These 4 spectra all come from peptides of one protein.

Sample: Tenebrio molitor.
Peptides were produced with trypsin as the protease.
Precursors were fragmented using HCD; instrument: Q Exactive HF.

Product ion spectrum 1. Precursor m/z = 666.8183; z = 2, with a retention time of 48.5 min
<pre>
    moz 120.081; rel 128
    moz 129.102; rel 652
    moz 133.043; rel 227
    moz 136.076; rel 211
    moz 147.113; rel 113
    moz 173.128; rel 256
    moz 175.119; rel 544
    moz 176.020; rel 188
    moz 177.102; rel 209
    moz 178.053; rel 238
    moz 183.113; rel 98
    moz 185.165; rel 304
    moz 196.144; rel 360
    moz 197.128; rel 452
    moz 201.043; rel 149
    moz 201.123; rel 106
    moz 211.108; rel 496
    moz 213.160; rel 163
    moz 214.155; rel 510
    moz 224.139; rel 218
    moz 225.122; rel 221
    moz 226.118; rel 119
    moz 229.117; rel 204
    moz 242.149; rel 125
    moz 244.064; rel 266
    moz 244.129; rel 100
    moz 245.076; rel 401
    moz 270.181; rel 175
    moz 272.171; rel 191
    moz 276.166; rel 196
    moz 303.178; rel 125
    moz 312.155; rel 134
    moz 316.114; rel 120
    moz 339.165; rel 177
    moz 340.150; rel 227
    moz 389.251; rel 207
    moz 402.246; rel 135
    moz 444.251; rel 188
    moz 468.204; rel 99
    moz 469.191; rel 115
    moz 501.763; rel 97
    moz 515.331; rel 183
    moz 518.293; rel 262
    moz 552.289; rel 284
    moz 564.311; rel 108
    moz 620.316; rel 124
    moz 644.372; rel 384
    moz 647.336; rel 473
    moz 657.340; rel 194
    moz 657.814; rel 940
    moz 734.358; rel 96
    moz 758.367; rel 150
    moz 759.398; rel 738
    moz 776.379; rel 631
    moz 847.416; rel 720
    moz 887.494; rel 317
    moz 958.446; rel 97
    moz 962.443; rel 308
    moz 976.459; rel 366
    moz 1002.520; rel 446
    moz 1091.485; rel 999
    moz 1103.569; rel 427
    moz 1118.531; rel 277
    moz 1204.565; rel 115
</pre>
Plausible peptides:
  QLDEAEEEITR | 99%
Labelled peaks: y1 175.119, y2 276.166, y3 389.251, y4 518.293, y5 647.336, y6 776.379, y7 847.416, y8 976.459, y9 1091.485, y10 1204.565, b2 242.149, y6-H2O 758.367, y8-H2O 958.446, b2-H2O 224.139, b2-NH3 225.122, b3-H2O 339.165, b3-NH3 340.150, b4-H2O 468.204, b4-NH3 469.191, a2 214.155, prec-H2O++ 657.814, internal-LD-CO 201.123, internal-LD 229.117, internal-DE 245.076, internal-DEA 316.114

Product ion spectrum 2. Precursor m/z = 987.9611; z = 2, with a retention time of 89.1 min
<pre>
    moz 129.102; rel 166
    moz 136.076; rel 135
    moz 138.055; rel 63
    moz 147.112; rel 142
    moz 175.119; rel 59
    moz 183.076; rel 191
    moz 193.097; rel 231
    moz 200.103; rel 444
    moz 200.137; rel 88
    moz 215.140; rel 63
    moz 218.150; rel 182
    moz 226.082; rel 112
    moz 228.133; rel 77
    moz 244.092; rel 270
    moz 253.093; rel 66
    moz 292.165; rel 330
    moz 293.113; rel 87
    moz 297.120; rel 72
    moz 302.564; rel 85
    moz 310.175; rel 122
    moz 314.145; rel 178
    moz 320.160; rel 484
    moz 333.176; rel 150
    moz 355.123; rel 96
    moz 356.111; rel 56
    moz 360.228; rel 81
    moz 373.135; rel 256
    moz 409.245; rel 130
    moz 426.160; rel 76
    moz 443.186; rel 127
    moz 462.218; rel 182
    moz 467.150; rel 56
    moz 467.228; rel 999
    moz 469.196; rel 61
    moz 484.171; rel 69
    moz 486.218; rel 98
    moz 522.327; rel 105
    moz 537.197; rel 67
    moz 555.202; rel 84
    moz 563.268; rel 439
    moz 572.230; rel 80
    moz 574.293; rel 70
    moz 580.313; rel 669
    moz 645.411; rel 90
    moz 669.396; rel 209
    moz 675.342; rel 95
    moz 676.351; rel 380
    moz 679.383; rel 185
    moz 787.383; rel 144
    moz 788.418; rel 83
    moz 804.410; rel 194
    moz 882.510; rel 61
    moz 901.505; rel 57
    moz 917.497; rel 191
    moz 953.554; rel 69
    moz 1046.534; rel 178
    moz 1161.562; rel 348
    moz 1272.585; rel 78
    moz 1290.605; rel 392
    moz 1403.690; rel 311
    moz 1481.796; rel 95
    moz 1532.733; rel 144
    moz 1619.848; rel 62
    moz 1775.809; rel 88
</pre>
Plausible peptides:
  AQNEELEDELQLTEDAK | 99%
Labelled peaks: y1 147.112, y2 218.150, y3 333.176, y4 462.218, y5 563.268, y6 676.351, y7 804.410, y8 917.497, y9 1046.534, y10 1161.562, y11 1290.605, y12 1403.690, y13 1532.733, y15 1775.809, b2 200.103, b3 314.145, b4 443.186, b5 572.230, y1-H2O 129.102, y2-H2O 200.137, y7-NH3 787.383, y11-H2O 1272.585, b2-NH3 183.076, b3-NH3 297.120, b4-NH3 426.160, b5-NH3 555.202, internal-LT 215.140, internal-NE-H2O 226.082, internal-NE 244.092, internal-NEE-H2O 355.123, internal-NEE 373.135, internal-NEEL 486.218

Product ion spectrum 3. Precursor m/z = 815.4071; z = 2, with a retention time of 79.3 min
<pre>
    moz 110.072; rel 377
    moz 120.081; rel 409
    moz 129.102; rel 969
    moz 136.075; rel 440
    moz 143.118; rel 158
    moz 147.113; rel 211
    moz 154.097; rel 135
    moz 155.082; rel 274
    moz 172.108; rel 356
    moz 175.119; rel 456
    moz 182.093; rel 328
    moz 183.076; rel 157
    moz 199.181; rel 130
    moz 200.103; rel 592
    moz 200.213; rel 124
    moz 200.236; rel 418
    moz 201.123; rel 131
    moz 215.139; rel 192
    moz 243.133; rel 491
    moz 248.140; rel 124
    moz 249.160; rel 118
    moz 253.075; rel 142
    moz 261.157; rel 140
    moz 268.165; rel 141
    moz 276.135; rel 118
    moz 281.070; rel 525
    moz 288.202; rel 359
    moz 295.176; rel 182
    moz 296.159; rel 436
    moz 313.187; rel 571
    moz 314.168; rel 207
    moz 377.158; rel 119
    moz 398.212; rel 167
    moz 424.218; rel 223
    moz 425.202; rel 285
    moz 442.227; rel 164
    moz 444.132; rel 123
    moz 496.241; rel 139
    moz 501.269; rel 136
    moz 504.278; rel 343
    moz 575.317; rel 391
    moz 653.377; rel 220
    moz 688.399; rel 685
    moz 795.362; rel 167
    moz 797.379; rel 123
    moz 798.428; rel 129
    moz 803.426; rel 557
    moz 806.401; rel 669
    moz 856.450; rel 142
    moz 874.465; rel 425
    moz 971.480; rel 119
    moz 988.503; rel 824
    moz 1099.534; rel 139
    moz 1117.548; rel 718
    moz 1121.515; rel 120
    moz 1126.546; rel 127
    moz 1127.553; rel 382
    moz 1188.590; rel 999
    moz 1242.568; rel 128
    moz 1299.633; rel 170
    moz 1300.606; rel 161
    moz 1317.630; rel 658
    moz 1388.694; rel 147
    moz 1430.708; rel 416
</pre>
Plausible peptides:
  QALEAENADLASELR | 99%
Labelled peaks: y1 175.119, y2 288.202, y4 504.278, y5 575.317, y6 688.399, y7 803.426, y8 874.465, y9 988.503, y10 1117.548, y11 1188.590, y12 1317.630, y13 1430.708, b2 200.103, b3 313.187, b4 442.227, b11 1126.546, y8-H2O 856.450, y9-NH3 971.480, y10-H2O 1099.534, y12-H2O 1299.633, y12-NH3 1300.606, b2-H2O 182.093, b2-NH3 183.076, b3-H2O 295.176, b3-NH3 296.159, b4-H2O 424.218, b4-NH3 425.202, b5-NH3 496.241, a2 172.108, prec-H2O++ 806.401, internal-LE-CO 215.139, internal-LE 243.133

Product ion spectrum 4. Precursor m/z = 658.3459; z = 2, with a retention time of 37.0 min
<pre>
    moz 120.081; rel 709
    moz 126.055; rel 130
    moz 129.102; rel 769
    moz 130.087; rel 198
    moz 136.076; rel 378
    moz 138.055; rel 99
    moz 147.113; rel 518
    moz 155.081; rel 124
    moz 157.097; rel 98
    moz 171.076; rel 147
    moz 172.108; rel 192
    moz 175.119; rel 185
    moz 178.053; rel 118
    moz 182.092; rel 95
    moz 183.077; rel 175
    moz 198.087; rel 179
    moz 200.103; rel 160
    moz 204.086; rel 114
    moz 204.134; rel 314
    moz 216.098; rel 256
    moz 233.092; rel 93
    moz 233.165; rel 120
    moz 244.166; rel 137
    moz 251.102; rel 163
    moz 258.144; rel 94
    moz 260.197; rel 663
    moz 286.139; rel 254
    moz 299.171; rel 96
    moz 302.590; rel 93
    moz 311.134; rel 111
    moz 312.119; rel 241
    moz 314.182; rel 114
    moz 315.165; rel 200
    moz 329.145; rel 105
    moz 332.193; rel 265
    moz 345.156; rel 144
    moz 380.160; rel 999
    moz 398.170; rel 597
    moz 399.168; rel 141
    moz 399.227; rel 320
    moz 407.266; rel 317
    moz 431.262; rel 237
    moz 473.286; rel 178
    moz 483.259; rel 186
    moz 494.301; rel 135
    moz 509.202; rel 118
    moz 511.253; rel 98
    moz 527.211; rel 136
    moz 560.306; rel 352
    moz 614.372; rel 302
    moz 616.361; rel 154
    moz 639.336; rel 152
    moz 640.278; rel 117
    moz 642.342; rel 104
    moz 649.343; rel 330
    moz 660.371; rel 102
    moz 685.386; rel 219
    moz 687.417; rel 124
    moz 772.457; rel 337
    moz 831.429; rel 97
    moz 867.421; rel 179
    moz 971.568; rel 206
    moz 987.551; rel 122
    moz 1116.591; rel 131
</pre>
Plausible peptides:
  QAESQLVEVQGK | 99%
Labelled peaks: y1 147.113, y2 204.134, y3 332.193, y4 431.262, y5 560.306, y7 772.457, y9 987.551, y10 1116.591, b2 200.103, b3 329.145, y1-H2O 129.102, y1-NH3 130.087, y3-H2O 314.182, y3-NH3 315.165, y6-NH3 642.342, b2-H2O 182.092, b2-NH3 183.077, b3-H2O 311.134, b3-NH3 312.119, b4-H2O 398.170, b5-NH3 527.211, b8-H2O 867.421, a2 172.108, prec-H2O++ 649.343

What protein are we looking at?
Myosin heavy chain, non-muscle (GEV33_013563, A0A8J6LDN7).